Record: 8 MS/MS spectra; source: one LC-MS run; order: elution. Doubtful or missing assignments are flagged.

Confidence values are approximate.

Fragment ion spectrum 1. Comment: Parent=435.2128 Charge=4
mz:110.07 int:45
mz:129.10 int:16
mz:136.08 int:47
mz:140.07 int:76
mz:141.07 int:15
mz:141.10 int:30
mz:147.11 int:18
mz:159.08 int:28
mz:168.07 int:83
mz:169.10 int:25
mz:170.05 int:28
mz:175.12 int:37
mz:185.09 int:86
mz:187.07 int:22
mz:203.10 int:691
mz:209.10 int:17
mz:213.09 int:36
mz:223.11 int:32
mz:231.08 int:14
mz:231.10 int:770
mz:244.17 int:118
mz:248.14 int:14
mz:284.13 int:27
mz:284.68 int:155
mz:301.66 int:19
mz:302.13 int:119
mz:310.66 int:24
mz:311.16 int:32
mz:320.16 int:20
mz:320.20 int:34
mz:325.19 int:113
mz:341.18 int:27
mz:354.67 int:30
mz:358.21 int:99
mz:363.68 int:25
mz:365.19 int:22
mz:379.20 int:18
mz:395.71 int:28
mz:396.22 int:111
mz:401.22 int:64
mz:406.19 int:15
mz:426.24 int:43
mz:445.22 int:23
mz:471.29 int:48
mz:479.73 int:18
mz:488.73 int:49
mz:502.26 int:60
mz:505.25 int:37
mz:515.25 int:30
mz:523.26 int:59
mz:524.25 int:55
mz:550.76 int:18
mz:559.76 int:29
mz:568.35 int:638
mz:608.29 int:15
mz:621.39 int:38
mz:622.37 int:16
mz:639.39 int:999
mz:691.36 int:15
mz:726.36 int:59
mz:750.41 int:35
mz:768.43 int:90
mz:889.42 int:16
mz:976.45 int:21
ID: VQHASPAASYSHTPER (99%)
PTMs: none
Theoretical neutral mass: 1736.8230 Da
Protein's organism: Danio rerio
Fragment assignments:
110.07: imm H
136.08: imm Y
175.12: y1
301.66: b6-H2O²⁺
310.66: b6²⁺
311.16: y5-H2O²⁺
320.16: y5²⁺
354.67: y6-H2O²⁺
363.68: y6²⁺
365.19: b3
401.22: y3
445.22: y7²⁺
479.73: y8-H2O²⁺
488.73: y8²⁺
502.26: y4
505.25: b5-H2O
515.25: y9-H2O²⁺
523.26: b5
524.25: y9²⁺
550.76: y10-H2O²⁺
559.76: y10²⁺
608.29: y11²⁺
691.36: b7
726.36: y6
889.42: y7
976.45: y8

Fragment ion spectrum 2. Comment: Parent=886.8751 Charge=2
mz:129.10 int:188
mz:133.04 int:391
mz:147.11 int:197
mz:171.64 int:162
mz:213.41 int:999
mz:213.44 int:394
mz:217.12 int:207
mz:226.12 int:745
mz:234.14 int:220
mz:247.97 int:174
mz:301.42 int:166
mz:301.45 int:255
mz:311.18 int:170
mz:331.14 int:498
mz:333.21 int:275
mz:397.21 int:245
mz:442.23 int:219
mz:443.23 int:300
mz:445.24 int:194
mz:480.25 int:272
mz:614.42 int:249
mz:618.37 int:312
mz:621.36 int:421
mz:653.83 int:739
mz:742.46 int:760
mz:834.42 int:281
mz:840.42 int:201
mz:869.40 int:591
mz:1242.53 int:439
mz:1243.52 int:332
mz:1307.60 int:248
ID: LGC[Carbamidomethyl]AEGGC[Carbamidomethyl]GAC[Carbamidomethyl]TVM[Oxidation]VSK (90%)
PTMs: carbamidomethylation on C3, carbamidomethylation on C8, carbamidomethylation on C11 and oxidation on M14
Theoretical neutral mass: 1771.7361 Da
Protein's organism: Danio rerio
Fragment assignments:
129.10: y1-H2O
133.04: imm C(cam)
147.11: y1
217.12: y2-NH3
234.14: y2
331.14: b3
333.21: y3
480.25: y4
1242.53: y12

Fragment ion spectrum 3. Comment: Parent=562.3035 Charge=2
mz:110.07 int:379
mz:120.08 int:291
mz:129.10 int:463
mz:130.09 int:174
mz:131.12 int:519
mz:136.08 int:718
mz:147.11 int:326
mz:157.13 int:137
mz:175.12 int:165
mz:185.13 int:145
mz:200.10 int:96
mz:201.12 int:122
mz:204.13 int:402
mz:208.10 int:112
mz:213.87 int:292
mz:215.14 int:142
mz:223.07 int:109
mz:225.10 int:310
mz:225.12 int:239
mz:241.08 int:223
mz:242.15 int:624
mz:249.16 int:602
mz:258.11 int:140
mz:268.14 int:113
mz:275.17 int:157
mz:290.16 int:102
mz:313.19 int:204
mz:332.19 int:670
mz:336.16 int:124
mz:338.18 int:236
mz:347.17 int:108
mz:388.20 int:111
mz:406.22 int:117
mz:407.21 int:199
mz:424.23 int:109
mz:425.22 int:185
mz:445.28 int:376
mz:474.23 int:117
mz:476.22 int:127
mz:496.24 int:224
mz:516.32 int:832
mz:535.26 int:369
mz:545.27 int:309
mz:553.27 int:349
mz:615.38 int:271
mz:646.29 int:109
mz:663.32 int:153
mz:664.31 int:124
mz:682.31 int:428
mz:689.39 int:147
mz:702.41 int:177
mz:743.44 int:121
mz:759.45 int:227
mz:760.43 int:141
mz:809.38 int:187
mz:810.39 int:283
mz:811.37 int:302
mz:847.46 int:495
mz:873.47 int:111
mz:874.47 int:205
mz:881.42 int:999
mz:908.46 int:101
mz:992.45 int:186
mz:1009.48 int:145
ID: YLSATLAQEK (80%)
Fragment assignments:
129.10: y1-H2O
130.09: y1-NH3
136.08: imm Y
147.11: y1
249.16: a2
424.23: y8²⁺
689.39: y6
760.43: y7
847.46: y8
Probable co-eluting peptide: HSLSQEENGSVAIGAGK (3+), giving y2 204.13, b2 225.10, y3 275.17, y4 332.19, b3 338.18, b4 425.22, y5 445.28, y6 516.32, b5 553.27, y7 615.38, y9 759.45

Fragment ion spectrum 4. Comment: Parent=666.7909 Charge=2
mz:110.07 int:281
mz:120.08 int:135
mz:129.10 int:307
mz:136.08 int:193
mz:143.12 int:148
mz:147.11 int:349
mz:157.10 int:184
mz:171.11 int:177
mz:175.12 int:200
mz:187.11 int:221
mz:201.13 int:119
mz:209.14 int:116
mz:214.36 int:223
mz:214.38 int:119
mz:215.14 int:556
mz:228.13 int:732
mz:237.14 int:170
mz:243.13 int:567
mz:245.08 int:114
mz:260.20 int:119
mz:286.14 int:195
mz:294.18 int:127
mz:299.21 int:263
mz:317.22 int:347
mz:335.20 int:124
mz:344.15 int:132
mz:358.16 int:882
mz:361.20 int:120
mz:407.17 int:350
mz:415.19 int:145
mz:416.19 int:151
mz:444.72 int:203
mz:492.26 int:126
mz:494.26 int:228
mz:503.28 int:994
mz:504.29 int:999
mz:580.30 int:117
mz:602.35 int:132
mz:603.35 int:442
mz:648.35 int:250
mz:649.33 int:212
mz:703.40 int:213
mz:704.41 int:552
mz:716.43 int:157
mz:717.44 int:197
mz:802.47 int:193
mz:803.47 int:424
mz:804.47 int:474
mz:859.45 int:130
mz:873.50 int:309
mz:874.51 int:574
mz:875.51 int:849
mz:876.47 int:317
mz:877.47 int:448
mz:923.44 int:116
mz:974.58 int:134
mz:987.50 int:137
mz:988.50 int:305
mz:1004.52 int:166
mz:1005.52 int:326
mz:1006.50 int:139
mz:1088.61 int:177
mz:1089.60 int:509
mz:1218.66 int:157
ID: DFM[Oxidation]M[Oxidation]QQTMLR (90%)
PTMs: oxidation on M3 and oxidation on M4
Theoretical neutral mass: 1331.5672 Da
Protein's organism: Danio rerio
Fragment assignments:
120.08: imm F
175.12: y1
648.35: y5
859.45: y7-CH4SO
923.44: y7

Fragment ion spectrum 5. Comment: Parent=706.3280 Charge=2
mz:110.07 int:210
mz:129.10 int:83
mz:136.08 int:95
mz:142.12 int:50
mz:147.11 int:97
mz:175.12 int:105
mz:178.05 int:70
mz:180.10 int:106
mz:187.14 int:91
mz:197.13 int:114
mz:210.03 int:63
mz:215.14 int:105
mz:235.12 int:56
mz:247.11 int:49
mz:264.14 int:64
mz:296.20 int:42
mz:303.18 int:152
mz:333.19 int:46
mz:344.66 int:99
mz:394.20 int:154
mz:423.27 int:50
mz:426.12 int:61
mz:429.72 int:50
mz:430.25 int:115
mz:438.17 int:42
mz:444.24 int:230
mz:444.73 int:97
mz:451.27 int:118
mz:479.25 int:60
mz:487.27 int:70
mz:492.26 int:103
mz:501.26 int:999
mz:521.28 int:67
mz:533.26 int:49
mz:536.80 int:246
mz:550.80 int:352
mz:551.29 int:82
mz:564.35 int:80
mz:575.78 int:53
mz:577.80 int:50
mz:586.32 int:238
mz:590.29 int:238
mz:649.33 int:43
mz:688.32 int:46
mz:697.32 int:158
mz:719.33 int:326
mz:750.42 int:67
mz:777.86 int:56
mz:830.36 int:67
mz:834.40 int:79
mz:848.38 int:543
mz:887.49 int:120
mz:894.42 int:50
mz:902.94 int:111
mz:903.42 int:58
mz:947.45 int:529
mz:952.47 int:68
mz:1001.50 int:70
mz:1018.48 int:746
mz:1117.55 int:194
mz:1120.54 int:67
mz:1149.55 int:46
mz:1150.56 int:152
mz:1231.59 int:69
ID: QYGGDEIQTSWK (90%)
PTMs: none
Theoretical neutral mass: 1410.6416 Da
Protein's organism: Danio rerio
Fragment assignments:
129.10: y1-H2O
136.08: imm Y
147.11: y1
264.14: a2
333.19: y2
521.28: y4
649.33: y5
697.32: parent-H2O²⁺
1120.54: y10
Probable co-eluting peptide: LTVHLGEHNVAVEEGTEQR (3+), giving y1 175.12, b2 215.14, y2 303.18, b4 451.27, b5 564.35, y5 590.29, y6 719.33, b7 750.42, y7 848.38, y8 947.45, y9 1018.48, y10 1117.55

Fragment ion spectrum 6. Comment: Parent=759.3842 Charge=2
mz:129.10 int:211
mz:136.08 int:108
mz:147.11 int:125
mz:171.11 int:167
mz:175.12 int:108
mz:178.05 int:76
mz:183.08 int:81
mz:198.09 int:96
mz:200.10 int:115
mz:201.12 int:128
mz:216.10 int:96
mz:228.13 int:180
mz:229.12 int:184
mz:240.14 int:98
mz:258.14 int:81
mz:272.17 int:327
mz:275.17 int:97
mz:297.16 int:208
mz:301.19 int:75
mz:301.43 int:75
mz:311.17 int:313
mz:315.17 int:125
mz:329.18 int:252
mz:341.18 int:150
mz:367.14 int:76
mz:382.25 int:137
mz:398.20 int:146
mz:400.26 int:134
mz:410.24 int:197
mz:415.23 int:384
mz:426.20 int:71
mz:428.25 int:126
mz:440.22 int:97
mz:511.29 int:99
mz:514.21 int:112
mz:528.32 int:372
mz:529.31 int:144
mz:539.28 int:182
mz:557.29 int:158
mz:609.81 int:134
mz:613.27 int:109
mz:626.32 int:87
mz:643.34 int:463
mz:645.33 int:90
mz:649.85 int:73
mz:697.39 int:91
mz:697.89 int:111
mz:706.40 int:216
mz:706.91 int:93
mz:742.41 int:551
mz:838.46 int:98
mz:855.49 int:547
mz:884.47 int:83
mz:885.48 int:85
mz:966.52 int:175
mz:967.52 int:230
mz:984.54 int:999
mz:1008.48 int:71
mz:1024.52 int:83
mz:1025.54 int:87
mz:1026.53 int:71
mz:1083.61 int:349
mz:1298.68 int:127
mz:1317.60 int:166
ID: VEAPLQSIM[Oxidation]EQTR (90%)
PTMs: oxidation on M9
Theoretical neutral mass: 1516.7555 Da
Protein's organism: Danio rerio
Fragment assignments:
175.12: y1
201.12: a2
229.12: b2
609.81: y10²⁺
645.33: y11²⁺
838.46: b8
1008.48: y8

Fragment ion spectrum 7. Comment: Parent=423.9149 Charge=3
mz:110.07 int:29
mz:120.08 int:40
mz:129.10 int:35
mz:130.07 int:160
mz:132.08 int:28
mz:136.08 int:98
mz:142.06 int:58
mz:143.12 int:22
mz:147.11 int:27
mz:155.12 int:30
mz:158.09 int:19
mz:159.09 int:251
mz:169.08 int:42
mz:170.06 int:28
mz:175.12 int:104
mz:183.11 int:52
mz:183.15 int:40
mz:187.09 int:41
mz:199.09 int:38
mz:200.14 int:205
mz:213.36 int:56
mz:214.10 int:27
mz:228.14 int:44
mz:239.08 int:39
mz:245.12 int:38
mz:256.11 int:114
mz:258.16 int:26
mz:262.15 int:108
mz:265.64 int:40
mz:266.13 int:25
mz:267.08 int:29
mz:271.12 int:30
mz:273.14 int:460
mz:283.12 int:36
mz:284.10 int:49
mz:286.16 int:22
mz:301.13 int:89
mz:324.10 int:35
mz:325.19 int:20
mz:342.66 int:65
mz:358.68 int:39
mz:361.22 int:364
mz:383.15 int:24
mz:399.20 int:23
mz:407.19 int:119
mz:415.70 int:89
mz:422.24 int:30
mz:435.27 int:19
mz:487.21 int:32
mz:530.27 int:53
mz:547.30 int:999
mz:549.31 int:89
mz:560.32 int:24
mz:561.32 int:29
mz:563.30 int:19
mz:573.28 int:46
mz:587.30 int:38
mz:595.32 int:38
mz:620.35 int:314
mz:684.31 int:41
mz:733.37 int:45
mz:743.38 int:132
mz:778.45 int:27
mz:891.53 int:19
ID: IAGHLASVVGFAK (90%)
PTMs: none
Theoretical neutral mass: 1268.7241 Da
Protein's organism: Danio rerio
Fragment assignments:
110.07: imm H
120.08: imm F
129.10: y1-H2O
147.11: y1
183.11: y3²⁺
200.14: y2-H2O
422.24: y4
778.45: y8
891.53: y9

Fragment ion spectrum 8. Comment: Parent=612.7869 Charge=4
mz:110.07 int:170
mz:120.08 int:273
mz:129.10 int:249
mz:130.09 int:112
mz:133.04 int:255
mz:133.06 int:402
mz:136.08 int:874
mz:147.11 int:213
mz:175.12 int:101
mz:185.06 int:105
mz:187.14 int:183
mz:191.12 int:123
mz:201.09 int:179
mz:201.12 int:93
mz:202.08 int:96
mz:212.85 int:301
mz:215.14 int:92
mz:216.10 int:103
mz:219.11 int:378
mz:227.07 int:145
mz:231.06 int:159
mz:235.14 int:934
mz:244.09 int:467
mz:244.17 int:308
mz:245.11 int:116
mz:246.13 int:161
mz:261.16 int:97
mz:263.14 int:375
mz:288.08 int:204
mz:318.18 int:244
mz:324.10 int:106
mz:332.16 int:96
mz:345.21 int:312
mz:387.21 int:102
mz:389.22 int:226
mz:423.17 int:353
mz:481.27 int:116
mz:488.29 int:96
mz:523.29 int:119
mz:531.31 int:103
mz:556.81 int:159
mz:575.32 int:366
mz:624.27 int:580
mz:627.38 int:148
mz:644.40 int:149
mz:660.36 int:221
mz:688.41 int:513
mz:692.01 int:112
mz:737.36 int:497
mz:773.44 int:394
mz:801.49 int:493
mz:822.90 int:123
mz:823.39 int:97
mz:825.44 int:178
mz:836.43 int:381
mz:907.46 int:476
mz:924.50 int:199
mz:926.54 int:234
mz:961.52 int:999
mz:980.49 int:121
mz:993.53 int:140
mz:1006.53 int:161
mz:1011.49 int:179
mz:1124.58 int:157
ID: DQMSQTLHFDGAESQIHAGFTK (90%)
PTMs: none
Theoretical neutral mass: 2447.1176 Da
Protein's organism: Danio rerio
Fragment assignments:
110.07: imm H
120.08: imm F
129.10: y1-H2O
130.09: y1-NH3
147.11: y1
216.10: a2
227.07: b2-NH3
244.09: b2
523.29: y5
660.36: y6
692.01: y19³⁺
773.44: y7
822.90: y15²⁺
Probable co-eluting peptide: VYC[Carbamidomethyl]LIMVTPK (2+), giving y2 244.17, b2 263.14, y3 345.21, b3 423.17, y5 575.32, y6 688.41, y7 801.49, y8 961.52, y9 1124.58

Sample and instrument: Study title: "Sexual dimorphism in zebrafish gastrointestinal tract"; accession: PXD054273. The sample material stems from Danio rerio. Label-free proteomics of the zebrafish gastrointestinal tract to identify proteins underlying sexual dimorphism in digestion, absorption and drug metabolism. Recorded for this sample: material: gastrointestinal tract. Proteins were proteolysed with trypsin. The measurements used Q Exactive HF as the mass spectrometer and HCD for fragmentation.